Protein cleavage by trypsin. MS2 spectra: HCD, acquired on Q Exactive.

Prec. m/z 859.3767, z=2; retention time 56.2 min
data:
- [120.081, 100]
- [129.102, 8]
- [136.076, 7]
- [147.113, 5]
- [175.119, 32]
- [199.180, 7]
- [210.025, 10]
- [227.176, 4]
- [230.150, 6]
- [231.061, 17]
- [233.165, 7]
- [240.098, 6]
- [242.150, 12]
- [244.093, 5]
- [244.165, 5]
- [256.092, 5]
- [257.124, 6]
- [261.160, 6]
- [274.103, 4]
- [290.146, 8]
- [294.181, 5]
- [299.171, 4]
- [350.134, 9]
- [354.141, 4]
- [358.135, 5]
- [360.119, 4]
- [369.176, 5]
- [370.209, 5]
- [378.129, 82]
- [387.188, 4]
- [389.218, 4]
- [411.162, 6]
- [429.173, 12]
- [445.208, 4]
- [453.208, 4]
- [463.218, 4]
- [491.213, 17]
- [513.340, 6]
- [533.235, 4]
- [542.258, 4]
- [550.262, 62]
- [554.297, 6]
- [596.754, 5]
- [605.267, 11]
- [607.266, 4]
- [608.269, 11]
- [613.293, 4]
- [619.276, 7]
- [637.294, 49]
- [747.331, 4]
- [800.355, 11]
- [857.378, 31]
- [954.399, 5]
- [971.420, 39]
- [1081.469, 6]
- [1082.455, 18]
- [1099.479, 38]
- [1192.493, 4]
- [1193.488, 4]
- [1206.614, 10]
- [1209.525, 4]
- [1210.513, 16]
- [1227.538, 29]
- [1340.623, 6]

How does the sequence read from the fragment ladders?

The precursor m/z of 859.3767 at charge 2+ translates to a neutral mass of 1716.739 Da.

y series, read from the C-terminus, starting from water plus a proton (19.018):
y1 175.119: +156.101 = R
y2 290.146: +115.027 = D
y3 453.208: +163.062 = Y
y4 550.262: +97.054 = P
y5 637.294: +87.032 = S
y6 800.355: +163.061 = Y
y7 857.378: +57.023 = G
y8 971.420: +114.042 = N
y9 1099.479: +128.059 = Q
y10 1227.538: +128.059 = Q
y11 1340.623: +113.085 = L/I
From the last y ion to the whole peptide (MH+): 377.12 = a gap that this step does not resolve

b ions in order from the N-terminus, measured from a proton (1.007):
b2 231.061: +230.054 = tentatively D + D
b3 378.129: +147.068 = F
b4 491.213: +113.084 = L/I
b5 619.276: +128.063 = Q
b6 747.331: +128.055 = Q

From these steps alone: [230.054 Da]FLQQNGYSPYDR. Read L as L or I.

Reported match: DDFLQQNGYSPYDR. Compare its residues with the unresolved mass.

DD weighs 230.054, for the gap of 230.054.
Whole peptide: calculated 1716.738 Da, measured 1716.739.

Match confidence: 99%
Peak annotations:
120.081	imm(F)
136.076	imm(Y)
175.119	y1
231.061	b2
233.165	int FL-CO
242.150	int LQ
257.124	int QQ
261.160	int FL
290.146	y2
350.134	a3
360.119	b3-H2O
370.209	int LQQ
378.129	b3
389.218	int FLQ
453.208	y3
463.218	a4
491.213	b4
533.235	y4-NH3
550.262	y4
605.267	y10-H2O(2+)
619.276	b5
637.294	y5
747.331	b6
800.355	y6
857.378	y7
954.399	y8-NH3
971.420	y8
1082.455	y9-NH3
1099.479	y9
1209.525	y10-H2O
1210.513	y10-NH3
1227.538	y10
1340.623	y11